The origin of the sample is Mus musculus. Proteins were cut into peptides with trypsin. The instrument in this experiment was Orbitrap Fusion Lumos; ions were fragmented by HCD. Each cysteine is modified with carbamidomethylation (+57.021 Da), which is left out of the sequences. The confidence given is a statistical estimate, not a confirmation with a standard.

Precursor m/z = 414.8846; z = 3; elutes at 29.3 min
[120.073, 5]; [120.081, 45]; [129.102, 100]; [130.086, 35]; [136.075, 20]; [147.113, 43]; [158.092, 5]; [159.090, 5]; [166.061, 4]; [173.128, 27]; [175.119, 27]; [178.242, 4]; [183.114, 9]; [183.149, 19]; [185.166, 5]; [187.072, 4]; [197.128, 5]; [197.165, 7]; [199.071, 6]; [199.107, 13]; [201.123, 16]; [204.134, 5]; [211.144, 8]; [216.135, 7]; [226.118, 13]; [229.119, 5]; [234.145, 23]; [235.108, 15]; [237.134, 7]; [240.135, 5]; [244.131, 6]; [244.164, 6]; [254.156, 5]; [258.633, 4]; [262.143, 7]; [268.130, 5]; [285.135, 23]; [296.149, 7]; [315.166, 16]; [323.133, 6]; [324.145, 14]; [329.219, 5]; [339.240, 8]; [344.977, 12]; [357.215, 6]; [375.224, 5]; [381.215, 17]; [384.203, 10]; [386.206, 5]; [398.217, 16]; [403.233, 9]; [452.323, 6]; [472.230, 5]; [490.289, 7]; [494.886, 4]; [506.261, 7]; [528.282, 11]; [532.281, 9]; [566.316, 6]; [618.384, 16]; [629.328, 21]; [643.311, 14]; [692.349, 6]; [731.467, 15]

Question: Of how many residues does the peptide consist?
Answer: Length: 10 residues.

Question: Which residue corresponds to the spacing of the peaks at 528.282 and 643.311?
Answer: The two peaks differ by 115.029; this matches aspartate (D), residue mass 115.027.

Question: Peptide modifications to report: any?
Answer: No, none to report.

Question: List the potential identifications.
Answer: KLDDKDFFSK, probability 99%

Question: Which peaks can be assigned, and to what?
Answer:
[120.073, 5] n/a; [120.081, 45] Imm-F; [129.102, 100] y1-H2O; [130.086, 35] y1-NH3; [136.075, 20] n/a; [147.113, 43] y1; [158.092, 5] n/a; [159.090, 5] n/a; [166.061, 4] n/a; [173.128, 27] n/a; [175.119, 27] n/a; [178.242, 4] n/a; [183.114, 9] n/a; [183.149, 19] n/a; [185.166, 5] n/a; [187.072, 4] n/a; [197.128, 5] n/a; [197.165, 7] n/a; [199.071, 6] n/a; [199.107, 13] n/a; [201.123, 16] n/a; [204.134, 5] n/a; [211.144, 8] n/a; [216.135, 7] y2-H2O; [226.118, 13] n/a; [229.119, 5] n/a; [234.145, 23] y2; [235.108, 15] n/a; [237.134, 7] n/a; [240.135, 5] n/a; [244.131, 6] n/a; [244.164, 6] n/a; [254.156, 5] n/a; [258.633, 4] n/a; [262.143, 7] n/a; [268.130, 5] n/a; [285.135, 23] n/a; [296.149, 7] y7+++; [315.166, 16] n/a; [323.133, 6] n/a; [324.145, 14] n/a; [329.219, 5] a3; [339.240, 8] n/a; [344.977, 12] n/a; [357.215, 6] b3; [375.224, 5] n/a; [381.215, 17] y3; [384.203, 10] n/a; [386.206, 5] y6++; [398.217, 16] n/a; [403.233, 9] n/a; [452.323, 6] n/a; [472.230, 5] n/a; [490.289, 7] n/a; [494.886, 4] n/a; [506.261, 7] n/a; [528.282, 11] y4; [532.281, 9] n/a; [566.316, 6] n/a; [618.384, 16] n/a; [629.328, 21] n/a; [643.311, 14] y5; [692.349, 6] n/a; [731.467, 15] n/a